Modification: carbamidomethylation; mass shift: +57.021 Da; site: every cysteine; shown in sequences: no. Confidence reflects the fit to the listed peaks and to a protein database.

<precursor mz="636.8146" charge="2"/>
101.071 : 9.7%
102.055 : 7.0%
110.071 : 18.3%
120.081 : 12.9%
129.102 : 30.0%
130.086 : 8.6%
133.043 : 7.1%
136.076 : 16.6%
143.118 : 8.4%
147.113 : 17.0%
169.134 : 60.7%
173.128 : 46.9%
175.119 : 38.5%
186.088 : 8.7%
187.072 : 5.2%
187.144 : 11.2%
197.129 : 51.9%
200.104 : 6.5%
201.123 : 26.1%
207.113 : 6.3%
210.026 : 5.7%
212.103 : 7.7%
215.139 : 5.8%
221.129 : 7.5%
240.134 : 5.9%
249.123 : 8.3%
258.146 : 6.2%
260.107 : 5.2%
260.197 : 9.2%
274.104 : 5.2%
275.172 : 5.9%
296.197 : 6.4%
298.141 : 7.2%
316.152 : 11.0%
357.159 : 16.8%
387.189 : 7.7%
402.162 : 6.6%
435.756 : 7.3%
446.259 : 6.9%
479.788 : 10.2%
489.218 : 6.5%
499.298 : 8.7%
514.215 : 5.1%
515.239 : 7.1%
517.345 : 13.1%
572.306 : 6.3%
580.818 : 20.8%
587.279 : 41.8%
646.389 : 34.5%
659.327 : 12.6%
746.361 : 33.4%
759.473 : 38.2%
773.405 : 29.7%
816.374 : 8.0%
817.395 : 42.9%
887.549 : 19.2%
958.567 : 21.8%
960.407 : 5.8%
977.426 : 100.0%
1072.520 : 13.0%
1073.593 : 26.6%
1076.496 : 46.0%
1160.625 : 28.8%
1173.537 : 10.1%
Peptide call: VPVCASCGGPIR
Estimated probability: 99%
Close rivals: -
Mods: only the fixed ones; Formula: C52H89N17O16S2; Precursor error: +2.5 ppm; Bond coverage: 8 of 11; Source protein: PDZ and LIM domain protein Zasp (DPMN_030916, A0A9D4RGT9)
Annotation:
101.071 : 9.7% "unknown"
102.055 : 7.0% "unknown"
110.071 : 18.3% "unknown"
120.081 : 12.9% "unknown"
129.102 : 30.0% "unknown"
130.086 : 8.6% "unknown"
133.043 : 7.1% "immonium C(cam)"
136.076 : 16.6% "unknown"
143.118 : 8.4% "unknown"
147.113 : 17.0% "unknown"
169.134 : 60.7% "a2"
173.128 : 46.9% "unknown"
175.119 : 38.5% "y1"
186.088 : 8.7% "unknown"
187.072 : 5.2% "unknown"
187.144 : 11.2% "unknown"
197.129 : 51.9% "b2"
200.104 : 6.5% "unknown"
201.123 : 26.1% "unknown"
207.113 : 6.3% "unknown"
210.026 : 5.7% "unknown"
212.103 : 7.7% "int GGP"
215.139 : 5.8% "unknown"
221.129 : 7.5% "unknown"
240.134 : 5.9% "unknown"
249.123 : 8.3% "unknown"
258.146 : 6.2% "unknown"
260.107 : 5.2% "int VC"
260.197 : 9.2% "unknown"
274.104 : 5.2% "unknown"
275.172 : 5.9% "unknown"
296.197 : 6.4% "b3"
298.141 : 7.2% "unknown"
316.152 : 11.0% "unknown"
357.159 : 16.8% "int PVC"
387.189 : 7.7% "unknown"
402.162 : 6.6% "unknown"
435.756 : 7.3% "unknown"
446.259 : 6.9% "unknown"
479.788 : 10.2% "unknown"
489.218 : 6.5% "y9^2"
499.298 : 8.7% "y5"
514.215 : 5.1% "unknown"
515.239 : 7.1% "unknown"
517.345 : 13.1% "unknown"
572.306 : 6.3% "unknown"
580.818 : 20.8% "unknown"
587.279 : 41.8% "y11^2"
646.389 : 34.5% "unknown"
659.327 : 12.6% "y6"
746.361 : 33.4% "y7"
759.473 : 38.2% "unknown"
773.405 : 29.7% "unknown"
816.374 : 8.0% "unknown"
817.395 : 42.9% "y8"
887.549 : 19.2% "unknown"
958.567 : 21.8% "unknown"
960.407 : 5.8% "y9-17"
977.426 : 100.0% "y9"
1072.520 : 13.0% "unknown"
1073.593 : 26.6% "unknown"
1076.496 : 46.0% "y10"
1160.625 : 28.8% "unknown"
1173.537 : 10.1% "y11"
Likely co-fragmented peptide: ISDAQIETLKR [z=2] - 201.123 (b2), 316.152 (b3), 387.189 (b4), 517.345 (y4), 646.389 (y5), 759.473 (y6), 958.567 (y8), 1073.593 (y9), 1160.625 (y10)

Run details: Organism(s): Dreissena rostriformis bugensis. Sample conditions: material: digestive gland. Enzyme used for proteolysis: trypsin. MS instrument: Q Exactive HF-X.